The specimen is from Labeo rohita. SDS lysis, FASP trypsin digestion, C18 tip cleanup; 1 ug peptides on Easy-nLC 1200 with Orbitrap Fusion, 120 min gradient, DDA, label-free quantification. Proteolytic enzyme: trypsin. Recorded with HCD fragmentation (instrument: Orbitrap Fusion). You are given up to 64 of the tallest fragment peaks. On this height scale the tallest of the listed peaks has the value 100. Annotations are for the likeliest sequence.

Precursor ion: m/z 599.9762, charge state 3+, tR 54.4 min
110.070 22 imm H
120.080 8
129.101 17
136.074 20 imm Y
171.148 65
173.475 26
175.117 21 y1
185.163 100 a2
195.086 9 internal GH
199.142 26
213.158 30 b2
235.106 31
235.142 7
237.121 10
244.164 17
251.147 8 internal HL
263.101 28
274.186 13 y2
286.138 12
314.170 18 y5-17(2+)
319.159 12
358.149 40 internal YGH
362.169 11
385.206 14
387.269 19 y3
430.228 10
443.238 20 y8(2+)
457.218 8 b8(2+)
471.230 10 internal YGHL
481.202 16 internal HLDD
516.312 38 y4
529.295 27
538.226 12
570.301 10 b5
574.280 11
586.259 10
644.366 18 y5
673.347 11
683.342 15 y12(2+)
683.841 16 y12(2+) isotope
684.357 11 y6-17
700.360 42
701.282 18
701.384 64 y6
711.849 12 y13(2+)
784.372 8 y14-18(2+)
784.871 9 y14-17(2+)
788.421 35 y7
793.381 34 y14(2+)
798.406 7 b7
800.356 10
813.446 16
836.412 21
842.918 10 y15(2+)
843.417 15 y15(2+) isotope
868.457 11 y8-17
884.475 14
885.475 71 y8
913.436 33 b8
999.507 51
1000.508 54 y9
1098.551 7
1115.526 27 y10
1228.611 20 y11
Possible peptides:
1. IVYGHLDDPSGQEIVR 0.99
Mods: none
Chemical formula: C79H124N22O26
Monoisotopic mass: 1796.9057 Da
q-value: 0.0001
Neutral mass: 1796.907 Da
Order taken from the database: none